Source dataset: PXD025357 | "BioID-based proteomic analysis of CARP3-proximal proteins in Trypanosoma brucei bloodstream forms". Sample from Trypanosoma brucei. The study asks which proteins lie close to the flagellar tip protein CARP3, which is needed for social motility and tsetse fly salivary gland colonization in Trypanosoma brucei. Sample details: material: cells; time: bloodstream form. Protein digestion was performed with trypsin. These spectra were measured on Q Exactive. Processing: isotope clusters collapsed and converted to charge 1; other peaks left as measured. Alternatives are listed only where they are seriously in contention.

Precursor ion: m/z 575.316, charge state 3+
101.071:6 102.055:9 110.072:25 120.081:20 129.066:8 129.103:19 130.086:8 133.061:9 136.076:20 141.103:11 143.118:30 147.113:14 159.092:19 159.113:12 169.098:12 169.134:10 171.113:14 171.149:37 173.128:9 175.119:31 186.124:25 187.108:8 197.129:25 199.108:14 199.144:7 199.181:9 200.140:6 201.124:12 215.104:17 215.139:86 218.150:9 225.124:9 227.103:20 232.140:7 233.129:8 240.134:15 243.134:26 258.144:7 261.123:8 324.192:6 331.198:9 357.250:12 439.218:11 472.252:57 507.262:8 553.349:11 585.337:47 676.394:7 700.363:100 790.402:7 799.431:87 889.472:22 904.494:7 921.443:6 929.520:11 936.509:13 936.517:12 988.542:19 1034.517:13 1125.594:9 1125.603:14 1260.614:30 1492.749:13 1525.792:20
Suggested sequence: VVDTALHVVNTTLEGR
Reliability: high
Chemical formula: C74H126N22O25
Calculated monoisotopic mass: 1722.9264 Da
Intensity explained: 17%
Bond coverage: 7 of 15
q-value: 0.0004
Order taken from the database: D3-L6, N10-E14
Ion assignments:
101.071 6 none
102.055 9 immonium E
110.072 25 immonium H
120.081 20 none
129.066 8 none
129.103 19 none
130.086 8 none
133.061 9 none
136.076 20 none
141.103 11 none
143.118 30 none
147.113 14 none
159.092 19 none
159.113 12 none
169.098 12 none
169.134 10 none
171.113 14 none
171.149 37 a2
173.128 9 none
175.119 31 y1
186.124 25 none
187.108 8 none
197.129 25 none
199.108 14 none
199.144 7 b2
199.181 9 none
200.140 6 none
201.124 12 none
215.104 17 none
215.139 86 none
218.150 9 none
225.124 9 none
227.103 20 none
232.140 7 y2
233.129 8 none
240.134 15 none
243.134 26 none
258.144 7 none
261.123 8 none
324.192 6 none
331.198 9 none
357.250 12 none
439.218 11 none
472.252 57 none
507.262 8 none
553.349 11 none
585.337 47 none
676.394 7 none
700.363 100 none
790.402 7 y7
799.431 87 none
889.472 22 y8
904.494 7 none
921.443 6 none
929.520 11 none
936.509 13 none
936.517 12 none
988.542 19 y9
1034.517 13 none
1125.594 9 none
1125.603 14 y10
1260.614 30 none
1492.749 13 none
1525.792 20 y14